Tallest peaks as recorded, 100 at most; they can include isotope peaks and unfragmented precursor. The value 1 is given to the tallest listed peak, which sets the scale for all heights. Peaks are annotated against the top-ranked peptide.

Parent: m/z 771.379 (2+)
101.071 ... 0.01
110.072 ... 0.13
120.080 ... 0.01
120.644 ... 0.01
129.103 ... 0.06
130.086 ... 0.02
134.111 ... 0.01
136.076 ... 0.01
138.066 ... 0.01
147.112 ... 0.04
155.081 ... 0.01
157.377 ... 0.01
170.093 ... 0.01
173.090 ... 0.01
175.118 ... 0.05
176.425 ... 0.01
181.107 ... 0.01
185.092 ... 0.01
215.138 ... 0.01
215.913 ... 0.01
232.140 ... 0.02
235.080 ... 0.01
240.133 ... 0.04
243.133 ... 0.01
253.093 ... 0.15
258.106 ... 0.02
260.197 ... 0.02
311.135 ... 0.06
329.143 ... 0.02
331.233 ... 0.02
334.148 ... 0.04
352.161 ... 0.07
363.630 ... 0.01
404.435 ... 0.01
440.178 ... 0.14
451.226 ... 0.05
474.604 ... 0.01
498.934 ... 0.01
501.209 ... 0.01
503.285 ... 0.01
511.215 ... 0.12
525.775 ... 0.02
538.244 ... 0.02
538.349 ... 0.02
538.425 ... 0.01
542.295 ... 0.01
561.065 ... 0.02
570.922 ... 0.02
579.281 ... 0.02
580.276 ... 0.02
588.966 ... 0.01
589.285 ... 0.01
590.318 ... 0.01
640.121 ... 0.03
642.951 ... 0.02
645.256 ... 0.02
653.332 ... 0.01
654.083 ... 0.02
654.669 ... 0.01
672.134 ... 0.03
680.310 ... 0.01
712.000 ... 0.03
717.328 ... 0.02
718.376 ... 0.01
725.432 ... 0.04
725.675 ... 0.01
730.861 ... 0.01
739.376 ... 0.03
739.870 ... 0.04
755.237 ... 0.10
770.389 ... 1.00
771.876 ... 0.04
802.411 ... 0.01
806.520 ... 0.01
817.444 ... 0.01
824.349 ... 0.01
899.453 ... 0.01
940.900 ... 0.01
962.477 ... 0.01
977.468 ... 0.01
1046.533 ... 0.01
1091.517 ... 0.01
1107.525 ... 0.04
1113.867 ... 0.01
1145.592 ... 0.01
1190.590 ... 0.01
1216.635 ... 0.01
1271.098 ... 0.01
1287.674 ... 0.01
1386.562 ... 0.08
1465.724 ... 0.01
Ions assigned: Q immonium (101.071) | H immonium (110.072) | F immonium (120.080) | y1-H2O (129.103) | y1-NH3 (130.086) | y1 (147.112) | b2-H2O (235.080) | b2 (253.093) | b3-H2O (334.148) | b3 (352.161) | b4 (451.226) | b5 (579.281) | y5 (580.276) | b10++ (589.285) | y6-CH4SO (653.332) | y6 (717.328) | p-CH4SO++ (739.376) | b8 (962.477) | y9 (1091.517) | y10 (1190.590)
Candidate: HDVVQFVHTNM[+15.9949]AK (prob. 0.99)
Molecular formula: C67H104N20O20S
Calculated mass: 1540.7456 Da
Backbone bonds with an ion: 8 of 12
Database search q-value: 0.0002
Measured neutral mass: 1540.743 Da
Order taken from the database: H1-D2, F6-V7, T9-N10, M11-A12

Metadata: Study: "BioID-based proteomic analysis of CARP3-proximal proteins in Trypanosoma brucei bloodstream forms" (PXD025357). Derived from Trypanosoma brucei. Sample conditions: material: cells; time: bloodstream form. Peptides were produced with trypsin as the protease. The spectra were recorded on Q Exactive. Multiply charged fragments may be listed at their singly charged m/z, since the data were charge-deconvoluted.